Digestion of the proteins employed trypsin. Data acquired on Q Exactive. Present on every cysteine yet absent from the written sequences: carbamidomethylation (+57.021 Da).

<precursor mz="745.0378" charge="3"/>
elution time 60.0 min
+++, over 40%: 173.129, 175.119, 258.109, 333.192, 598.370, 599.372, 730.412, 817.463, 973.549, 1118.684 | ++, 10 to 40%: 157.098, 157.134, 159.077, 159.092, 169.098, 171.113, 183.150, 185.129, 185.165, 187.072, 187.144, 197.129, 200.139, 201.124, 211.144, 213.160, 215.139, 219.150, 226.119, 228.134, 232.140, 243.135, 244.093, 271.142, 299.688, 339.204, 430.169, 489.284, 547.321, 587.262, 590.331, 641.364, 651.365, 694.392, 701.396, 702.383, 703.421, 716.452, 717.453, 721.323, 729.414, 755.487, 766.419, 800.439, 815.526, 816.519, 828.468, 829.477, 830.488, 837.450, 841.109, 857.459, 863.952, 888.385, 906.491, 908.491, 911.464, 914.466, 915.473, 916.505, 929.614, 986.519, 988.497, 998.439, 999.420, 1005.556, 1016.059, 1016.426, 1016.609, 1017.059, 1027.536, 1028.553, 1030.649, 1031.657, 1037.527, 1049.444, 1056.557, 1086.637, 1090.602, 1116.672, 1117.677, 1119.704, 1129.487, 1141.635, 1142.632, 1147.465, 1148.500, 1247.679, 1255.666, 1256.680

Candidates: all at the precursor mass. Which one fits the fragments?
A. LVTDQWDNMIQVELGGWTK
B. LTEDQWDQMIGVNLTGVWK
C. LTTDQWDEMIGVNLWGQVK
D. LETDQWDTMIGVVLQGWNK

B fits best. b and y ion matches: 1 for A, 12 for B, 2 for C and 3 for D.

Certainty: 99%
Ions assigned:
973.549	y9
817.463	y7
333.192	y2
590.331	y5
159.092	imm. W
489.284	y4
1086.637	y10
215.139	b2
587.262	b5
187.144	a2
197.129	b2-H2O
703.421	y6
1147.465	b9
1016.426	b8
888.385	b7
999.420	b8-NH3
800.439	y7-NH3
271.142	internal-GVN
998.439	b8-H2O
Probably mixed in: DIDRPFLMPIEDVFTITGR (3+, m/z 745.72): y1 175.119, y2 232.140, y5 547.321, y6 694.392, b7 857.459, y8 908.491, b8 988.497, y9 1037.527